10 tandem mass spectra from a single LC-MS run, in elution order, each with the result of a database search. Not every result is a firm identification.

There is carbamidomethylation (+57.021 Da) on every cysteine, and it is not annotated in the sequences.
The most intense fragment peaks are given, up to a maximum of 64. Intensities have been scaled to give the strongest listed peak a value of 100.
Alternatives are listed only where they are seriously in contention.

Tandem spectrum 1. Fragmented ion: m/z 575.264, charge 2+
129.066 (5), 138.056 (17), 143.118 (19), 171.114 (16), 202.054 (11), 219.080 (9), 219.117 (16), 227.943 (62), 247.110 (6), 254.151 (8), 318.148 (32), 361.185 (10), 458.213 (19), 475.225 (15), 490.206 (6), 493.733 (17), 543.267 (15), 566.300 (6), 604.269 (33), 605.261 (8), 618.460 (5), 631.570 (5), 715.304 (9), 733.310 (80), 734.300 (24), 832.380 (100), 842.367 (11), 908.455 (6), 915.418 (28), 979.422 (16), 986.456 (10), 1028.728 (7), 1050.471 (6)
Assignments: 143.118 is a2, 171.114 is b2, 219.080 is AM[Oxidation] internal, 219.117 is M[Oxidation]V-CO internal, 247.110 is M[Oxidation]V internal, 254.151 is b3-CH4SO, 318.148 is b3, 361.185 is y3, 458.213 is y8-CH4SO²⁺, 475.225 is y4, 490.206 is y8²⁺, 543.267 is prec-CH4SO²⁺, 604.269 is y5, 715.304 is y6-H2O, 733.310 is y6, 832.380 is y7, 915.418 is y8-CH4SO, 979.422 is y8, 986.456 is y9-CH4SO, 1050.471 is y9
Call: VAM[Oxidation]VEENGER
Posterior probability: 99%

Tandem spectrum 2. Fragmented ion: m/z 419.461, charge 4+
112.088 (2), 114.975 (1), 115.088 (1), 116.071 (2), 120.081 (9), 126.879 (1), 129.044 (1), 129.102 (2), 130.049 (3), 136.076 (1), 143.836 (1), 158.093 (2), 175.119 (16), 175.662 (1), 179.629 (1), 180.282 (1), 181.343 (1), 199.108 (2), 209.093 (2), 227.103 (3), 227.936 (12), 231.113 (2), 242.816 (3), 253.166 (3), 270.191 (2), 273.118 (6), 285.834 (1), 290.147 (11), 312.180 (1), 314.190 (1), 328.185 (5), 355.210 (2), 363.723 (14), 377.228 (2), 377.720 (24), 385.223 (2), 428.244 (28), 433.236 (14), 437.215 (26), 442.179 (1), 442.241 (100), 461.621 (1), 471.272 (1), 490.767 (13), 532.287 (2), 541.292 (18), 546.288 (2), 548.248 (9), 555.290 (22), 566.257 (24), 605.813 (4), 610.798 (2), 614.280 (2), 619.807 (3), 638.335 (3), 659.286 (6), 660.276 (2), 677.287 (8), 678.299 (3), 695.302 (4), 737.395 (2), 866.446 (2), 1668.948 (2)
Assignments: 112.088 is imm. R-NH3, 120.081 is imm. F, 158.093 is y1-NH3, 175.119 is y1, 199.108 is EP-CO internal, 209.093 is EP-H2O internal, 227.103 is EP internal, 253.166 is b2-NH3, 270.191 is b2, 273.118 is y2-NH3, 290.147 is y2, 328.185 is b6²⁺, 377.720 is b7²⁺, 385.223 is b3, 433.236 is b8-H2O²⁺, 437.215 is y3, 442.241 is b4, 490.767 is b9²⁺, 546.288 is b10-H2O²⁺, 548.248 is y4-H2O, 555.290 is b10²⁺, 566.257 is y4, 610.798 is b11-H2O²⁺, 619.807 is b11²⁺, 638.335 is b6-NH3, 677.287 is y5-H2O, 695.302 is y5, 866.446 is b8-NH3
Call: LRDGRGVEPEEFDR
Posterior probability: 99%

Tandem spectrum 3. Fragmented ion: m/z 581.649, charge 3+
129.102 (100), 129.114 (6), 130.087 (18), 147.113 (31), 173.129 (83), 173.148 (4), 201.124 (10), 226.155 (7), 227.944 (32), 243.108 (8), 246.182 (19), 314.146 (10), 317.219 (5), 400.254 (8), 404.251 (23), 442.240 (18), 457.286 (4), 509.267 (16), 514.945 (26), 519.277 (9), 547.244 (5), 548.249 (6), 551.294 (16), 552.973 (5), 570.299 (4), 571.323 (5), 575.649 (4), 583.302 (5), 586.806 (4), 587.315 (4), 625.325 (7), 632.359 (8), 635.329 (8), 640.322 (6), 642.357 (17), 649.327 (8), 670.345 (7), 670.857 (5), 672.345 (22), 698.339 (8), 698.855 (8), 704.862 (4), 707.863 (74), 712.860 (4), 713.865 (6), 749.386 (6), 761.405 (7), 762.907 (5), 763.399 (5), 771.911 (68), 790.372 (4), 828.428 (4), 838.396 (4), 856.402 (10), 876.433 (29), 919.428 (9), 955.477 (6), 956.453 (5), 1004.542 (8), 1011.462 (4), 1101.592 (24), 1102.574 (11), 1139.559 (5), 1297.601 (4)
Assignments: 129.102 is y1-H2O, 130.087 is y1-NH3, 147.113 is y1, 173.129 is a2, 201.124 is b2, 226.155 is PK internal, 243.108 is AGN internal, 246.182 is y2, 314.146 is AGNA internal, 317.219 is y3, 400.254 is b4, 404.251 is y4, 514.945 is y15³⁺, 519.277 is y5, 551.294 is y10²⁺, 571.323 is b6, 575.649 is prec-H2O³⁺, 625.325 is b7-NH3, 632.359 is y6, 642.357 is b7, 670.345 is b13²⁺, 672.345 is y13²⁺, 698.339 is PKDEID internal, 698.855 is y14-H2O²⁺, 704.862 is b14-H2O²⁺, 707.863 is y14²⁺, 713.865 is b14²⁺, 749.386 is b15²⁺, 761.405 is y7, 762.907 is y15-H2O²⁺, 763.399 is y15-NH3²⁺, 771.911 is y15²⁺, 876.433 is y8, 1101.592 is y10
Call: SLKAGNAPKDEIDSAVK
Posterior probability: 99%

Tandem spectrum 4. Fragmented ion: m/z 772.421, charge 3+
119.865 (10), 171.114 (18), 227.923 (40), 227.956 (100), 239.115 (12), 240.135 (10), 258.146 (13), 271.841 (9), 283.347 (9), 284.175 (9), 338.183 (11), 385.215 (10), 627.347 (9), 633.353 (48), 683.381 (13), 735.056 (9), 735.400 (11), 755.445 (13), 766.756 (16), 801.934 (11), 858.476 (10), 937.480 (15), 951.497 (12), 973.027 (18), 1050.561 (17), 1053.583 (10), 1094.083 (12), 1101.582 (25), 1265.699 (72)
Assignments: 171.114 is b2, 239.115 is TH internal, 240.135 is b3-H2O, 258.146 is b3, 284.175 is y2, 338.183 is THV internal, 385.215 is y3, 627.347 is y5, 633.353 is y12²⁺, 755.445 is y6, 766.756 is prec-NH3³⁺, 801.934 is y15²⁺, 858.476 is y16²⁺, 951.497 is b9, 973.027 is y18²⁺, 1050.561 is b10, 1101.582 is y21²⁺, 1265.699 is y12
Call: IGSLDNITHVPGGGNKKIETHK
Posterior probability: 99%

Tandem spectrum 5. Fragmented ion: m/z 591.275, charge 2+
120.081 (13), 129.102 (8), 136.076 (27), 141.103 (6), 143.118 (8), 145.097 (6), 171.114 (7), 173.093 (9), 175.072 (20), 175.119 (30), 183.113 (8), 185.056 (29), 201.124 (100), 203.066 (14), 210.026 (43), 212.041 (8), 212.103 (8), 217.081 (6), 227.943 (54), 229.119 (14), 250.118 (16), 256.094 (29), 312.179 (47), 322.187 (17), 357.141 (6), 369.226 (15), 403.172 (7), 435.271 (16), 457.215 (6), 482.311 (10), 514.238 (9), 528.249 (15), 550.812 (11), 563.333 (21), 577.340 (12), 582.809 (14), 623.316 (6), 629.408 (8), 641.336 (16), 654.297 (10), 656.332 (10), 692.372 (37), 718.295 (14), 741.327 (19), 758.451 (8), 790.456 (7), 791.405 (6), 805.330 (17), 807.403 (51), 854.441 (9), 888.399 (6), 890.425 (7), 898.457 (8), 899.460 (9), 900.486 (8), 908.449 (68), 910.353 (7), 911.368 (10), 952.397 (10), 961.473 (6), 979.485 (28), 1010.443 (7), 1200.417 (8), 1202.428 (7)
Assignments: 120.081 is imm. F, 175.072 is a2, 175.119 is y1, 185.056 is b2-H2O, 203.066 is b2, 256.094 is b3-H2O, 322.187 is y2, 357.141 is b4-H2O, 435.271 is y3, 563.333 is y4, 692.372 is y5, 807.403 is y6, 908.449 is y7, 961.473 is y8-H2O, 979.485 is y8
Call: DSATDEQLFR
Posterior probability: 99%

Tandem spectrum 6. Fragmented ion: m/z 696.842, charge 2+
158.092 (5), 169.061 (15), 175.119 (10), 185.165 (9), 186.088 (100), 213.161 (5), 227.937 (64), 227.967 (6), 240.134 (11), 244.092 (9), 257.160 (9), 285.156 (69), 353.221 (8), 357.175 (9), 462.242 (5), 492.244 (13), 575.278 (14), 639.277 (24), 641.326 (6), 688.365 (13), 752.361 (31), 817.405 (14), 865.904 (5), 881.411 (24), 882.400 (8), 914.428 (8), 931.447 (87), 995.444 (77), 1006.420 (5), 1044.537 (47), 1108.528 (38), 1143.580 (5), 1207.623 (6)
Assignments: 158.092 is a2, 169.061 is b2-NH3, 175.119 is y1, 185.165 is VI-CO internal, 186.088 is b2, 213.161 is VI internal, 244.092 is NE internal, 257.160 is a3, 285.156 is b3, 357.175 is INE internal, 492.244 is y4, 575.278 is y5-CH4SO, 639.277 is y5, 641.326 is b6, 688.365 is y6-CH4SO, 752.361 is y6, 817.405 is y7-CH4SO, 881.411 is y7, 931.447 is y8-CH4SO, 995.444 is y8, 1044.537 is y9-CH4SO, 1108.528 is y9
Call: ANVINEIM[Oxidation]STER
Posterior probability: 99%

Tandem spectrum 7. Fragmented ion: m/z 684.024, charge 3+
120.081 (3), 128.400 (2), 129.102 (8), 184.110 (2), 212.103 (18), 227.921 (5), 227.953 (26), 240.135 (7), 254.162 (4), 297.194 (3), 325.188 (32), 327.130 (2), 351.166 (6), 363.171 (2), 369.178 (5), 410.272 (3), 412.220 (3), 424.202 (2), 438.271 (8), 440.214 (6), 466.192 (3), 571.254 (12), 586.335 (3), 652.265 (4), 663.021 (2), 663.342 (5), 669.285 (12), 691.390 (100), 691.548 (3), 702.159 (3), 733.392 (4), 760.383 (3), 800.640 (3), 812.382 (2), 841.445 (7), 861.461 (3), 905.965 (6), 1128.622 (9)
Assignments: 120.081 is imm. F, 240.135 is b2, 254.162 is y2-H2O, 325.188 is NLP internal, 351.166 is b3-H2O, 369.178 is b3, 412.220 is SNLP internal, 466.192 is b4-NH3, 586.335 is y5, 652.265 is b6-NH3, 669.285 is b6, 691.390 is y12²⁺, 841.445 is y15²⁺, 861.461 is y7, 905.965 is y16²⁺, 1128.622 is y10
Call: [Gln->pyro-Glu]-QKENADPRPAVQFSNLPR
Posterior probability: 90%

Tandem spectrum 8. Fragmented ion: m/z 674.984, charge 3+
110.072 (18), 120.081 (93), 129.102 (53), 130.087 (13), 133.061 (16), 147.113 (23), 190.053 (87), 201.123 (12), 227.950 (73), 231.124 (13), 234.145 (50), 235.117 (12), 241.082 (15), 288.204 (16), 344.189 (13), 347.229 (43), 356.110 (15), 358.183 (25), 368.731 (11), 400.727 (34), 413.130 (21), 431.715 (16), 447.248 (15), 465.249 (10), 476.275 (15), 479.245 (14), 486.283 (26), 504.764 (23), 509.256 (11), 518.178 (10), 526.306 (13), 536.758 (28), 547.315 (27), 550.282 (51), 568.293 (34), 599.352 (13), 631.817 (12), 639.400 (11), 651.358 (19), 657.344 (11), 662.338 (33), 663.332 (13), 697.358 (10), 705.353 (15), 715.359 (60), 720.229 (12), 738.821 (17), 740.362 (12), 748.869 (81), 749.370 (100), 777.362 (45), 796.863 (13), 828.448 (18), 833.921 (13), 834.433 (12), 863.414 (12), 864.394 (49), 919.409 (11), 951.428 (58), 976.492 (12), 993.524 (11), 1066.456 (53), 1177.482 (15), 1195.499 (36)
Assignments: 110.072 is imm. H, 120.081 is imm. F, 129.102 is y1-H2O, 130.087 is y1-NH3, 147.113 is y1, 190.053 is b1, 201.123 is LS internal, 234.145 is y2, 347.229 is y3, 358.183 is b5²⁺, 476.275 is y4, 479.245 is b7²⁺, 536.758 is b8²⁺, 547.315 is y5, 550.282 is b4-H2O, 568.293 is b4, 651.358 is b5-CH4SO, 662.338 is y6, 697.358 is b5-H2O, 715.359 is b5, 738.821 is b12²⁺, 777.362 is y7, 796.863 is y14²⁺, 828.448 is b6, 864.394 is y8, 951.428 is y9, 1066.456 is y10, 1177.482 is y11-H2O, 1195.499 is y11
Call: [Acetyl]-M[Oxidation]IKHFLEDSSDDAELSK
Posterior probability: 99%

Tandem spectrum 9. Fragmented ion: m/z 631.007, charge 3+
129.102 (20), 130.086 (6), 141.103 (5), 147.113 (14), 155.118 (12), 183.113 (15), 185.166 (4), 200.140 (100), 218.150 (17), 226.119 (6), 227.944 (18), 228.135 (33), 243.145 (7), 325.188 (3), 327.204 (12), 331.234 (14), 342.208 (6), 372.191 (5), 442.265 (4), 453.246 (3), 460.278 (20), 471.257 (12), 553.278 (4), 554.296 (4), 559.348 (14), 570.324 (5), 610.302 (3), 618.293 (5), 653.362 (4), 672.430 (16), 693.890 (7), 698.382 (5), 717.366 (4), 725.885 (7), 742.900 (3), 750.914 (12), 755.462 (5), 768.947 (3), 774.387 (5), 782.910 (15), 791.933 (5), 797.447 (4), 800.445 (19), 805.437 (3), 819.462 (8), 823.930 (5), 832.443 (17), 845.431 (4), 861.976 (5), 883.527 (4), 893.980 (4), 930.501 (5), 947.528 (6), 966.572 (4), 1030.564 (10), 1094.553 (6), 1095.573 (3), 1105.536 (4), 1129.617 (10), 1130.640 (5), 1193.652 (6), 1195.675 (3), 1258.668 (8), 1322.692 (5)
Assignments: 129.102 is y1-H2O, 130.086 is y1-NH3, 147.113 is y1, 200.140 is a2, 218.150 is y2, 228.135 is b2, 243.145 is NK internal, 327.204 is b3, 331.234 is y3, 372.191 is NKE internal, 442.265 is y4-H2O, 460.278 is y4, 471.257 is VNKE internal, 559.348 is y5, 610.302 is b10²⁺, 672.430 is y6, 693.890 is y12-CH4SO²⁺, 698.382 is b6, 717.366 is y12-NH3²⁺, 725.885 is y12²⁺, 750.914 is y13-CH4SO²⁺, 774.387 is y13-NH3²⁺, 782.910 is y13²⁺, 797.447 is b7, 800.445 is y14-CH4SO²⁺, 819.462 is y7, 823.930 is y14-NH3²⁺, 832.443 is y14²⁺, 883.527 is y8-CH4SO, 930.501 is y8-NH3, 947.528 is y8, 1030.564 is y9-CH4SO, 1094.553 is y9, 1258.668 is y11-CH4SO, 1322.692 is y11
Call: NLVNKEVM[Oxidation]QM[Oxidation]LVELAK
Posterior probability: 99%

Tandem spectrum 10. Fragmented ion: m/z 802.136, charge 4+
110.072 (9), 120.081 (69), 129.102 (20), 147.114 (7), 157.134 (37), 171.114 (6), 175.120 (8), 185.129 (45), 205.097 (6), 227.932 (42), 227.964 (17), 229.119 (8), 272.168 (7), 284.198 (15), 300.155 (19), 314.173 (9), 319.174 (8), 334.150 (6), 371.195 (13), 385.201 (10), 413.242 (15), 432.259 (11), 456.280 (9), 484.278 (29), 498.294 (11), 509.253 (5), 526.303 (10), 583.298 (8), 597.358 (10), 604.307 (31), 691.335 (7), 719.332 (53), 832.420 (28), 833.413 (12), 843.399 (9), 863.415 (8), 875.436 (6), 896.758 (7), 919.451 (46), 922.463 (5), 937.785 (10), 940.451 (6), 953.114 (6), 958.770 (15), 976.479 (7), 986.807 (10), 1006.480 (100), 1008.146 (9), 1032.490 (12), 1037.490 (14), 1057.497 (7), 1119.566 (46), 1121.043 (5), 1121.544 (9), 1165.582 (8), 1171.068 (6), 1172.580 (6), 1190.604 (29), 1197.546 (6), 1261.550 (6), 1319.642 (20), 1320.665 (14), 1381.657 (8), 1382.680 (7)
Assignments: 110.072 is imm. H, 120.081 is imm. F, 129.102 is y1-H2O, 147.114 is y1, 157.134 is a2, 185.129 is b2, 583.298 is y10²⁺, 691.335 is y12²⁺, 863.415 is b16²⁺, 896.758 is y24³⁺, 922.463 is y8, 958.770 is y26³⁺, 1037.490 is y9, 1165.582 is y10, 1171.068 is y21²⁺, 1381.657 is y12
Call: LAFGESLM[Oxidation]THAMTFTAVSEKDNQEGTFVK
Posterior probability: 65%
Lower-ranked matches: LAFGESLMTHAM[Oxidation]TFTAVSEKDNQEGTFVK (prob. 25%)
The site of the modification is ambiguous.
Probably mixed in: LAVEALSSLDGDLSGR [z=2] - 175.120 is y1, 284.198 is b3, 319.174 is y3, 413.242 is b4, 432.259 is y4, 484.278 is b5, 597.358 is b6, 604.307 is y6, 719.332 is y7, 832.420 is y8, 919.451 is y9, 1006.480 is y10, 1119.566 is y11, 1190.604 is y12, 1319.642 is y13

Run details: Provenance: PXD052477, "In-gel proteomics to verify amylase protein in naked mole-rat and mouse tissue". Species in the dataset: Mus musculus and Heterocephalus glaber. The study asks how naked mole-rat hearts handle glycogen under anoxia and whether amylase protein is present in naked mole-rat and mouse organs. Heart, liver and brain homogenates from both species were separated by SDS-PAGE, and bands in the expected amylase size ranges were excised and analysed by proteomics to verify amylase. The sample: extract: in-gel tryptic digest. The proteins underwent trypsin digestion. Spectra from Orbitrap Exploris 480, fragmentation method HCD.